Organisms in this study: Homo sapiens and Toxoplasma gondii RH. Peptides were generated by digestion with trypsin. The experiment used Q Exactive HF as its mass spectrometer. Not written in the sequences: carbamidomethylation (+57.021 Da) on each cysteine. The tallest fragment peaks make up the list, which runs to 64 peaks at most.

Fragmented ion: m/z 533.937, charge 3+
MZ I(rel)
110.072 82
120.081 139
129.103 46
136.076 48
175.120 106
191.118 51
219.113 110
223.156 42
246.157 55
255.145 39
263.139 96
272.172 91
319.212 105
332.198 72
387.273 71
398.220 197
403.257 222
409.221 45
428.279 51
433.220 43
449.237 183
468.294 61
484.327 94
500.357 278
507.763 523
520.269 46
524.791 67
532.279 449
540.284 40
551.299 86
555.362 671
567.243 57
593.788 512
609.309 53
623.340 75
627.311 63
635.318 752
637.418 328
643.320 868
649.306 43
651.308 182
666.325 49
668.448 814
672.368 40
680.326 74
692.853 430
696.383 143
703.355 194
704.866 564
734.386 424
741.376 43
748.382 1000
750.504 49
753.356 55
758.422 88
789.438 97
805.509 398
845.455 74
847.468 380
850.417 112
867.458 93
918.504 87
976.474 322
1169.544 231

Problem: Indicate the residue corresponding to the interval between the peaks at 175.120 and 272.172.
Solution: The interval measures 97.052 and matches proline (P), residue mass 97.053.

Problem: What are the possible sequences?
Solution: NTVVGDFFYERPR 0.99

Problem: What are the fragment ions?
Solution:
y(1): 175.12
y(2): 272.17
y(3): 428.28
y(6): 867.46
y(7)^2+: 507.76
y(9)^2+: 593.79
y(10)^2+: 643.32
y(11)^2+: 692.85
y(2)-NH3: 255.15
y(4)-NH3: 540.28
y(5)-NH3: 703.36
y(6)-NH3: 850.42
y(9)-NH3: 1169.54
imm F: 120.08
imm Y: 136.08
Another precursor seems to contribute: FALVWGSSAK [z=2] - b(2) 219.11, b(3) 332.20, y(5) 449.24, y(6) 635.32, y(7) 734.39, y(8) 847.47, y(9) 918.50